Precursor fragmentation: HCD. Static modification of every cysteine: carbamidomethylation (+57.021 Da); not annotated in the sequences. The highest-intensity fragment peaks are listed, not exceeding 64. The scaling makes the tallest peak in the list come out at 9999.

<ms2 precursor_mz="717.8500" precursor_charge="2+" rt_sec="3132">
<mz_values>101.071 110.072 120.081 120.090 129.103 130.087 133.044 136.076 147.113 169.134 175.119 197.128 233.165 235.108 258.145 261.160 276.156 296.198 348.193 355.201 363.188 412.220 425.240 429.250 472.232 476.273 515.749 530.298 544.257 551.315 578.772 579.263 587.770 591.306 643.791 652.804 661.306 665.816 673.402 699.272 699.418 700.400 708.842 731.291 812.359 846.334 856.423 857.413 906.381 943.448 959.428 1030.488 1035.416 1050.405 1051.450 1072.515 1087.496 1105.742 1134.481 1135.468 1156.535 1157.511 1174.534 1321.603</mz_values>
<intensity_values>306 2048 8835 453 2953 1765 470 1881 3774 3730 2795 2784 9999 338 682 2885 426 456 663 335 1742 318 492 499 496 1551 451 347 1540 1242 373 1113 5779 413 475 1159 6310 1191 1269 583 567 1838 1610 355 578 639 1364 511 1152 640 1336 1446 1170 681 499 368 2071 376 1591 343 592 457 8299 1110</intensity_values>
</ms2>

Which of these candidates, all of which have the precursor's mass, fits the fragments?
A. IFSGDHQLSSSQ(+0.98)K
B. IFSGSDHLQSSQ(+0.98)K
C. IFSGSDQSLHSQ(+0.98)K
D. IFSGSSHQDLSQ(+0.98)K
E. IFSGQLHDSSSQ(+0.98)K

It is D, IFSGSSHQDLSQ(+0.98)K. Number of matched b and y ions: 14 for A, 17 for B, 16 for C, 20 for D and 14 for E.

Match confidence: very high, 99%
Marked peaks:
233.165 a2
120.081 imm(F)
1174.534 y11
661.306 y12(2+)
587.770 y11(2+)
147.113 y1
129.103 y1-H2O
261.160 b2
1087.496 y10
110.072 imm(H)
130.087 y1-NH3
363.188 y3
708.842 precursor-H2O(2+)
476.273 y4
544.257 y10(2+)
1030.488 y9
856.423 y7
959.428 b9
652.804 y12-NH3(2+)
579.263 y11-NH3(2+)
1321.603 y12
258.145 y2-H2O
348.193 b3
943.448 y8
1156.535 y11-H2O
472.232 y8(2+)
1157.511 y11-NH3
515.749 y9(2+)
276.156 y2
591.306 y5
578.772 y11-H2O(2+)
1072.515 b10
235.108 internal-FS
101.071 imm(Q)